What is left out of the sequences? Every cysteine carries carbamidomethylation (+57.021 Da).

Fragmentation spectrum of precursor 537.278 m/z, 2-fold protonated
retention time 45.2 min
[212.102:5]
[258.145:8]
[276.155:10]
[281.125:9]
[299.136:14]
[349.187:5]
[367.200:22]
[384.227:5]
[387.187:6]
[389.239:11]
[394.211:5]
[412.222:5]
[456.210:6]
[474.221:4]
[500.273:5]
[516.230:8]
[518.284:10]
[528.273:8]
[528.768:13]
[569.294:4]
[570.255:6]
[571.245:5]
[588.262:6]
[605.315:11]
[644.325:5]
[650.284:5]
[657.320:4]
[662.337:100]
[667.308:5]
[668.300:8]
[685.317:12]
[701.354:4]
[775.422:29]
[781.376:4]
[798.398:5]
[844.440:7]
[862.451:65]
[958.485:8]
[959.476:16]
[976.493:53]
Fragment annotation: 276.155 y2 +EK, 389.239 y3 +I, 518.284 y4 +E, 605.315 y5 +S, 662.337 y6 +G, 775.422 y7 +I, 862.451 y8 +S, 976.493 y9 +N, 212.102 b2 +PN, 299.136 b3 +S, 412.222 b4 +I, 685.317 b7 +GSE, 798.398 b8 +I, 258.145 y2-H2O, 500.273 y4-H2O, 644.325 y6-H2O, 844.440 y8-H2O, 958.485 y9-H2O, 959.476 y9-NH3, 281.125 b3-H2O, 394.211 b4-H2O, 667.308 b7-H2O, 668.300 b7-NH3, 781.376 b8-NH3, 384.227 a4, 657.320 a7, 528.273 p-H2O++, 528.768 p-NH3++, 387.187 int(IGSE)
Peptide: PNSIGSEIEK
Certainty: confident
Modified residues: none | Molecular formula: C45H76N12O18 | Theoretical neutral mass: 1072.5401 Da | Explained intensity: 86% | Cleavages seen: 8 of 9 | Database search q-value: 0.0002 | Precursor neutral mass: 1072.541 Da | Cleavage: one end was not made by the enzyme

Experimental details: This sample is of Adineta vaga origin. Sample conditions: material: whole animal soluble protein extract. The sample was digested using trypsin. Data were collected on timsTOF Pro.